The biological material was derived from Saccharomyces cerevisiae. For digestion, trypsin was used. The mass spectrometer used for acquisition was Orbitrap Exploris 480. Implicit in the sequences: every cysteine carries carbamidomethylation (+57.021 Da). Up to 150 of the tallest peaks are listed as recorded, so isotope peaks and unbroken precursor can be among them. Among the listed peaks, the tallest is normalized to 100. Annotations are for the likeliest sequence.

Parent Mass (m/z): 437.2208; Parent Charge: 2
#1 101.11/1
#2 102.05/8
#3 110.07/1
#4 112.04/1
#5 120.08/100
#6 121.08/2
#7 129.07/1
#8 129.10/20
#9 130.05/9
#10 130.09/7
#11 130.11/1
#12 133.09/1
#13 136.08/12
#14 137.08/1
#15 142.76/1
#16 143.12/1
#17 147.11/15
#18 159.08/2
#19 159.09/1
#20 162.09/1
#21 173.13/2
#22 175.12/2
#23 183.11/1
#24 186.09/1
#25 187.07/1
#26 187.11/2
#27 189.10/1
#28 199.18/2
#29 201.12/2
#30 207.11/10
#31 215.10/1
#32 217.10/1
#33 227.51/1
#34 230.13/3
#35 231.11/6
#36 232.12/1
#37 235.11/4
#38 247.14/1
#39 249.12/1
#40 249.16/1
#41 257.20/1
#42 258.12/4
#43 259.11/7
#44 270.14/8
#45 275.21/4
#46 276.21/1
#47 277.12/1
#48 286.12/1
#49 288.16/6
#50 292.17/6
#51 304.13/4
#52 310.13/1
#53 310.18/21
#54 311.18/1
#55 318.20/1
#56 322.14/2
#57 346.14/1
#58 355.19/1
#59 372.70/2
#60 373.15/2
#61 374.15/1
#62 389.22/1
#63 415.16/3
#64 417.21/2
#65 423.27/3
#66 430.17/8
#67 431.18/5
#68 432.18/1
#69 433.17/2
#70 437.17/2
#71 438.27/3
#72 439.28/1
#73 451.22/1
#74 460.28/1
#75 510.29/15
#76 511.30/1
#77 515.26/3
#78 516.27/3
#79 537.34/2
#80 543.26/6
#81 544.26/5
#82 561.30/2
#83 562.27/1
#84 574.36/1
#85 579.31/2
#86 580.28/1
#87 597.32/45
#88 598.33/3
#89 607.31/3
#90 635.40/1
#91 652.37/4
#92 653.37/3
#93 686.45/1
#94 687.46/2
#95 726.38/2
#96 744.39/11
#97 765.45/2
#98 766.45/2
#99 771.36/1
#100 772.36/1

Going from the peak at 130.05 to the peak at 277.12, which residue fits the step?
Peak-to-peak difference 147.07; matches phenylalanine (F), residue mass 147.07.

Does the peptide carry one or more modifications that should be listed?
Yes. Modification(s): acetylation on the N-terminus.

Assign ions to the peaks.
101.11 → imm. K
102.05 → a1
120.08 → imm. F
121.08 → imm. F isotope
129.10 → y1-H2O
130.05 → b1
130.09 → y1-NH3
130.11 → y1-H2O isotope
136.08 → imm. Y
137.08 → imm. Y isotope
147.11 → y1
173.13 → int. SL-CO
183.11 → int. SL-H2O
201.12 → int. SL
207.11 → int. FS-CO
217.10 → int. FS-H2O
235.11 → int. FS
249.12 → a2
259.11 → b2-H2O
270.14 → int. SSL-H2O
277.12 → b2
288.16 → int. SSL
292.17 → y2-H2O
304.13 → int. FSS-H2O
310.18 → y2
322.14 → int. FSS
346.14 → b3-H2O
372.70 → y6++
433.17 → b4-H2O
451.22 → int. SSLY
510.29 → y4
511.30 → y4 isotope
579.31 → y5-H2O
597.32 → y5
598.33 → y5 isotope
726.38 → y6-H2O
744.39 → y6

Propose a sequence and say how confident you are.
[Acetyl]-SFSSLYK
Conf.: confident, 98%

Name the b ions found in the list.
b1 and b2.

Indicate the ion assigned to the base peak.
At m/z 120.08 the ion is imm. F, which denotes the immonium ion of phenylalanine.

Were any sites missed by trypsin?
None.

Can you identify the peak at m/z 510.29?
The signal at m/z 510.29 is annotated y4: the last 4 residues (SLYK), charge 1+.